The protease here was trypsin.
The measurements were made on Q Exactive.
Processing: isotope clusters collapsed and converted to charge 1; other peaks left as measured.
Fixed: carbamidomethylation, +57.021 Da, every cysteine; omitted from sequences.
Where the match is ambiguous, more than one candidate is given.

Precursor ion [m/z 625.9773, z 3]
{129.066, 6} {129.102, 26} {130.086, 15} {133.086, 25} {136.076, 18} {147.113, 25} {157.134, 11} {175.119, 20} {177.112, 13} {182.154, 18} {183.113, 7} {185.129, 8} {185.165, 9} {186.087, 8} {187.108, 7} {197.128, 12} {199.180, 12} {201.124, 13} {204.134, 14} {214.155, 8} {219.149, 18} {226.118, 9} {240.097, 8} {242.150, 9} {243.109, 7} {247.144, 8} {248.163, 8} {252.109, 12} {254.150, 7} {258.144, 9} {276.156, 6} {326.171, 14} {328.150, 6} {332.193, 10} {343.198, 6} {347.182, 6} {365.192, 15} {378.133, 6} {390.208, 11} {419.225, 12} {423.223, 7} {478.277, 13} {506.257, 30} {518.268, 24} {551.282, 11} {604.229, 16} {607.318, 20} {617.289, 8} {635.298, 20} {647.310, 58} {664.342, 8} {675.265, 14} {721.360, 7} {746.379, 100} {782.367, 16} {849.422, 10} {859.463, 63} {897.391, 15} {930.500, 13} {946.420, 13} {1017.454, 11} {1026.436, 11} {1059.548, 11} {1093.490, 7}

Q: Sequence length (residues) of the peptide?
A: Length: 16 residues.

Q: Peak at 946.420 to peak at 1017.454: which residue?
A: Gap 71.034: alanine (A), residue mass 71.037.

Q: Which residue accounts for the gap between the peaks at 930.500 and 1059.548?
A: With a residue mass of 129.043, glutamate (E) matches the gap of 129.048.

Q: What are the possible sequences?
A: QLTPETM(ox)EAIVEQSQR
How sure: 99%
Alternative assignments: none close

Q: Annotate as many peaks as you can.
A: y1 175.119; a2 214.155; b2 242.150; b3-17 326.171; int TPE 328.150; b3 343.198; int ETM(ox) 378.133; y3 390.208; b4-17 423.223; y4 518.268; b5-18 551.282; int PETM(ox)E 604.229; y5 647.310; int PETM(ox)EA 675.265; y6 746.379; y7 859.463; y8 930.500; b8 946.420; b9 1017.454; y9 1059.548

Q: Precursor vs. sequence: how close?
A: Theory gives m/z 625.9754; the error is then +3.0 ppm.

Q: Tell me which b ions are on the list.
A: b2, b3, b8 and b9.